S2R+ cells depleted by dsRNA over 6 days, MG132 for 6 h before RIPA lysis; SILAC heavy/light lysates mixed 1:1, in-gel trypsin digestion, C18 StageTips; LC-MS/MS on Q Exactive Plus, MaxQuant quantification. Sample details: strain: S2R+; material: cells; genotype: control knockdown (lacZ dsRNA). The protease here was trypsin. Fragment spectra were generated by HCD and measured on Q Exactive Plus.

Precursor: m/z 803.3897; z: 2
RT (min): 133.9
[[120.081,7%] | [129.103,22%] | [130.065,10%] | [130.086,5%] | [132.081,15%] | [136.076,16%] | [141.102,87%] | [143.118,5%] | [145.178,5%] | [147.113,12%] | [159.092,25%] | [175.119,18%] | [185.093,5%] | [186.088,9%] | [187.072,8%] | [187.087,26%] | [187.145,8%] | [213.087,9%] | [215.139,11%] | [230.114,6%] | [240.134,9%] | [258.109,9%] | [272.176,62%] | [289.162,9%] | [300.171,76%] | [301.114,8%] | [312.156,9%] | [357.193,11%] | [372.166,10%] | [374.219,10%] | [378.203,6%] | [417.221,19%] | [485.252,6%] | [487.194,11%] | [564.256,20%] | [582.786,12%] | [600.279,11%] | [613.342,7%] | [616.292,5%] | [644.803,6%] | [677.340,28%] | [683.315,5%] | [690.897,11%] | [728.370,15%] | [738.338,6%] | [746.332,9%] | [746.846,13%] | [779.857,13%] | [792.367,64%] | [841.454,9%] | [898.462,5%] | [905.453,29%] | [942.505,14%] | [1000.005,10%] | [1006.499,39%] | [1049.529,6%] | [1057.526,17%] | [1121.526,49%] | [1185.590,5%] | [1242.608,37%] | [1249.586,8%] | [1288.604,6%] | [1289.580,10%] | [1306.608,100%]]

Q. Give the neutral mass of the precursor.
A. 1604.765 Da, where the mass equals 2 times (m/z − 1.00728).

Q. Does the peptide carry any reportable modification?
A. Yes (oxidation on M10).

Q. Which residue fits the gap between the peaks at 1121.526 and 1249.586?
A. Gap 128.060: glutamine (Q), residue mass 128.059.

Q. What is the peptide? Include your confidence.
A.
  LWGQDTIDLM[Oxidation]QNR - confident, 99%

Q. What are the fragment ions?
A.
159.09: imm W
175.12: y1+
186.09: int. GQ
187.15: int. TI-CO
215.14: int. TI
272.18: a2+
289.16: y2+
300.17: b2+
301.11: int. GQD
357.19: b3+
372.17: int. WGQ
417.22: y3+
485.25: b4+
487.19: int. WGQD
564.26: y4+
600.28: b5+
613.34: y5-CH4SO+
616.29: y10-H2O++
644.80: y11-H2O++
677.34: y5+
683.32: b6-H2O+
728.37: y6-CH4SO+
738.34: y12-NH3++
746.85: y12++
792.37: y6+
841.45: y7-CH4SO+
905.45: y7+
942.51: y8-CH4SO+
1006.50: y8+
1057.53: y9-CH4SO+
1121.53: y9+
1185.59: y10-CH4SO+
1242.61: y11-CH4SO+
1249.59: y10+
1288.60: y11-H2O+
1289.58: y11-NH3+
1306.61: y11+

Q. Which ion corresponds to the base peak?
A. m/z 1306.608 = y11+; the last 11 residues (GQDTIDLMQNR), charge 1+.

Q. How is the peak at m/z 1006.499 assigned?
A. The peak at m/z 1006.499 is assigned to y8+, which represents the last 8 residues (TIDLMQNR), charge 1+.

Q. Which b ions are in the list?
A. b2, b3, b4 and b5.